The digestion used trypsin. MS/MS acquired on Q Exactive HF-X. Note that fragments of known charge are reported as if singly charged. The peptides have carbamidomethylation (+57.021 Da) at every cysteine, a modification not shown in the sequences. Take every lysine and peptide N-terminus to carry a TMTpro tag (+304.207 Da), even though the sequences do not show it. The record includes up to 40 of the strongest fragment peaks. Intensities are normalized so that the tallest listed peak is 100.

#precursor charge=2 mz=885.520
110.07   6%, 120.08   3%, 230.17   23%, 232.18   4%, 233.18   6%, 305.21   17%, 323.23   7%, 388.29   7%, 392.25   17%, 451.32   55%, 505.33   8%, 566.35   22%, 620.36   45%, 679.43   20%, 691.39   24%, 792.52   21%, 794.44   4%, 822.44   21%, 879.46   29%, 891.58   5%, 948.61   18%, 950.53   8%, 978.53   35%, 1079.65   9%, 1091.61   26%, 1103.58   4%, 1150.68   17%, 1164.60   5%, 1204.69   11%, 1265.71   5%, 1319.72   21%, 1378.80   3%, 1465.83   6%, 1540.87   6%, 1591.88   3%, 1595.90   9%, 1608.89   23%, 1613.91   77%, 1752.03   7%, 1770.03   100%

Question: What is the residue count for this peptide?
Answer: It has 11 residues.

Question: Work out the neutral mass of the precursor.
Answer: Result 1769.025 Da; calc: (m/z − 1.00728) × 2.

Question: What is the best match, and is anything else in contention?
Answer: SLDAMGVLLDK (99%)

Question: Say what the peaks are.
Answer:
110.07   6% none, 120.08   3% none, 230.17   23% none, 232.18   4% none, 233.18   6% none, 305.21   17% whole tag, 323.23   7% none, 388.29   7% none, 392.25   17% b1, 451.32   55% y1, 505.33   8% b2, 566.35   22% y2, 620.36   45% b3, 679.43   20% y3, 691.39   24% b4, 792.52   21% y4, 794.44   4% a5, 822.44   21% b5, 879.46   29% b6, 891.58   5% y5, 948.61   18% y6, 950.53   8% a7, 978.53   35% b7, 1079.65   9% y7, 1091.61   26% b8, 1103.58   4% none, 1150.68   17% y8, 1164.60   5% none, 1204.69   11% b9, 1265.71   5% y9, 1319.72   21% b10, 1378.80   3% y10, 1465.83   6% none, 1540.87   6% none, 1591.88   3% none, 1595.90   9% none, 1608.89   23% none, 1613.91   77% none, 1752.03   7% none, 1770.03   100% precursor

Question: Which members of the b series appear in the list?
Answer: b1, b2, b3, b4, b5, b6, b7, b8, b9 and b10.

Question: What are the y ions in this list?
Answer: y1, y2, y3, y4, y5, y6, y7, y8, y9 and y10.

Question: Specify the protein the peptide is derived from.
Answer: Pre-B-cell leukemia transcription factor-interacting protein 1 (PBXIP1, A0A9F2RAF1), residues 254 to 264.

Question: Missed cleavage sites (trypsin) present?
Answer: No missed cleavages.